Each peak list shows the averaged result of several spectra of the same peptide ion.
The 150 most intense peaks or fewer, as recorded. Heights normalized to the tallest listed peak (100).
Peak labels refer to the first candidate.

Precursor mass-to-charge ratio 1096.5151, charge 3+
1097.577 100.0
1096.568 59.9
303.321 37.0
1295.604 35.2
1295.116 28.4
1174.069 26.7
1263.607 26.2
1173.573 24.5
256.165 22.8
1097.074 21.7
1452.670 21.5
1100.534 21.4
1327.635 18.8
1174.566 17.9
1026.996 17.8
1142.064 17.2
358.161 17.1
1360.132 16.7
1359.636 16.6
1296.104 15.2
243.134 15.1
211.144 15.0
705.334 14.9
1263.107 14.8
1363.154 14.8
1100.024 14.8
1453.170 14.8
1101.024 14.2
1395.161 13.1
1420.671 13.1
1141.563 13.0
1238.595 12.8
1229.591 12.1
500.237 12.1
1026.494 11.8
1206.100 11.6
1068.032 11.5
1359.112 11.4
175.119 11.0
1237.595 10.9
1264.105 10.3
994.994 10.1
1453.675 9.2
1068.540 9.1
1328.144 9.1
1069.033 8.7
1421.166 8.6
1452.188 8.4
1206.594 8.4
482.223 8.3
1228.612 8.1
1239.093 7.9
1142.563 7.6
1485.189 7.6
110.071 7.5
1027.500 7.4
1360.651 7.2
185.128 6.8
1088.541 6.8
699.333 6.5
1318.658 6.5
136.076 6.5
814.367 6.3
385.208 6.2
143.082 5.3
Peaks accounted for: 143.082 (b2); 175.119 (y1); 256.165 (b3); 358.161 (int. LED); 385.208 (b4); 482.223 (b5-H2O); 500.237 (b5); 699.333 (b7); 705.334 (y12++); 814.367 (b8); 1026.494 (y18++); 1026.996 (y18++ M+1); 1027.500 (y18++ M+2); 1068.032 (y19-CH4SO++); 1068.540 (y19-CH4SO++ M+1); 1069.033 (y19-CH4SO++ M+2); 1100.024 (y19++); 1100.534 (y19++ M+1); 1101.024 (y19++ M+2); 1141.563 (y20-CH4SO++); 1142.064 (y20-CH4SO++ M+1); 1142.563 (y20-CH4SO++ M+2); 1173.573 (y20++); 1174.069 (y20++ M+1); 1174.566 (y20++ M+2); 1228.612 (y21-H2O++); 1237.595 (y21++); 1263.107 (y22-CH4SO++); 1263.607 (y22-CH4SO++ M+1); 1264.105 (y22-CH4SO++ M+2); 1295.116 (y22++); 1295.604 (y22++ M+1); 1296.104 (y22++ M+2); 1359.112 (y23++); 1359.636 (y23++ M+1); 1360.132 (y23++ M+2); 1360.651 (y23++ M+3); 1452.188 (y25++); 1452.670 (y25++ M+1); 1453.170 (y25++ M+2); 1453.675 (y25++ M+3)
Hits: {"AALEDAQDQFFATLLEDSLVNAGM[Oxidation]EM[Oxidation]NRR": 0.90}
Modified residues: oxidation on M24 and oxidation on M26; Chemical formula: C138H219N39O50S2; Monoisotopic mass: 3286.5234 Da; Explained intensity: 58%; Cleavages seen: 12 of 28; Residues whose order the peaks leave open: A12-D17, S18-R28

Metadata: The specimen is from Escherichia coli. Fragmented by HCD.